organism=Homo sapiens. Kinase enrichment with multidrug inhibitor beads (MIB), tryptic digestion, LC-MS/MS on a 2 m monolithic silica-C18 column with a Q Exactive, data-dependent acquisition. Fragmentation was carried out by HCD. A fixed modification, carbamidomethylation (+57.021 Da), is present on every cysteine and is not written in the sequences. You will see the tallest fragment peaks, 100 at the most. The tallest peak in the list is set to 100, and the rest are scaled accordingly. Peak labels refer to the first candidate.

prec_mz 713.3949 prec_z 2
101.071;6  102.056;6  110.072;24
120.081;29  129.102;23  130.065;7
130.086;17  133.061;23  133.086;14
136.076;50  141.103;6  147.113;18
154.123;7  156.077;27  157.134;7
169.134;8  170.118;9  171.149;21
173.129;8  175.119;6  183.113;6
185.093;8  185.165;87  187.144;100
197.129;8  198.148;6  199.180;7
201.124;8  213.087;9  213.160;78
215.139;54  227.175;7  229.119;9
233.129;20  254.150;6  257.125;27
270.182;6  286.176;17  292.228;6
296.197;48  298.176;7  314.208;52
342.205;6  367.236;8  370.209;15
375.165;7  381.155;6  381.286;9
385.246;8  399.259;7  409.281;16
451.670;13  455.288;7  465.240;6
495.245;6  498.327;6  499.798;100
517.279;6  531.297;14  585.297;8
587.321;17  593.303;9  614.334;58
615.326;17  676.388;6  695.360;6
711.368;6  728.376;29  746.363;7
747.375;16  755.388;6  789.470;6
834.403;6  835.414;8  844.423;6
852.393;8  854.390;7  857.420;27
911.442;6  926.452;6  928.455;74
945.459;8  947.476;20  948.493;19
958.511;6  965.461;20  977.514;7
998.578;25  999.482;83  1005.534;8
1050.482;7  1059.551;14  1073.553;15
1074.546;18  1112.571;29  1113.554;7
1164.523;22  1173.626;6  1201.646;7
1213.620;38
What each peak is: 156.077 -> y1, 257.125 -> y2, 370.209 -> y3, 517.279 -> y4, 614.334 -> y5, 728.376 -> y6, 857.420 -> y7, 928.455 -> y8, 999.482 -> y9, 1112.571 -> y10, 1213.620 -> y11, 213.160 -> b2, 314.208 -> b3, 498.327 -> b5, 296.197 -> b3-18, 409.281 -> b4-18, 185.165 -> a2, 187.144 -> int(LT-28), 197.129 -> int(LT-18), 215.139 -> int(LT), 286.176 -> int(TLA), 399.259 -> int(LTLA), 102.056 -> Imm-E, 110.072 -> Imm-H, 120.081 -> Imm-F
Possible identities:
1. VLTLAAENPFLTH (0.99)
Molecular formula: C66H104N16O19; Monoisotopic mass: 1424.7664 Da; Mass error: +6.2 ppm; Matched intensity: 52%; Protein match: Protein kinase C delta type (PRKCD, Q05655); Precursor neutral mass: 1424.775 Da; Stretches of unproven order: V1-L2